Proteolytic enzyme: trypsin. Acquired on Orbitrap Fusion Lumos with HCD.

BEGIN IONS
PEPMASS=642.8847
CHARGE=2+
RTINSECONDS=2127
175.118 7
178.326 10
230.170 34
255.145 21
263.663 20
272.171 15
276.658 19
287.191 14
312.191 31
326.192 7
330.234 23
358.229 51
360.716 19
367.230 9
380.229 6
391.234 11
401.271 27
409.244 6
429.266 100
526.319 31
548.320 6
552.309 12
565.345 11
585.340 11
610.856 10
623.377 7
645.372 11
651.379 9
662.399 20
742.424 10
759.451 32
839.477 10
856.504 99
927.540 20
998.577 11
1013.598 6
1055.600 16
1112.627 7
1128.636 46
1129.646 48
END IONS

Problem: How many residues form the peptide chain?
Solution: 11 residues long.

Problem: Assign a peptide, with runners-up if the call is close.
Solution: (tmt)-GAAPPPPPVPR, probability 99%

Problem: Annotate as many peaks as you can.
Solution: [(175.118, "y1"), (272.171, "y2"), (565.345, "y5"), (662.399, "y6"), (759.451, "y7"), (380.229, "y7^2"), (856.504, "y8"), (927.540, "y9"), (998.577, "y10"), (287.191, "b1"), (358.229, "b2"), (429.266, "b3"), (526.319, "b4"), (623.377, "b5"), (1013.598, "b9"), (255.145, "y2-NH3"), (548.320, "y5-NH3"), (645.372, "y6-NH3"), (742.424, "y7-NH3"), (839.477, "y8-NH3"), (330.234, "a2"), (401.271, "a3"), (391.234, "int PPPV"), (585.340, "int PPPPPV"), (230.170, "intact tag")]

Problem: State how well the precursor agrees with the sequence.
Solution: The theoretical m/z is 642.8849, which gives an error of -0.3 ppm.

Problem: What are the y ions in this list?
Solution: y1, y2, y5, y6, y7, y8, y9 and y10.

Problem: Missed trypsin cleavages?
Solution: No.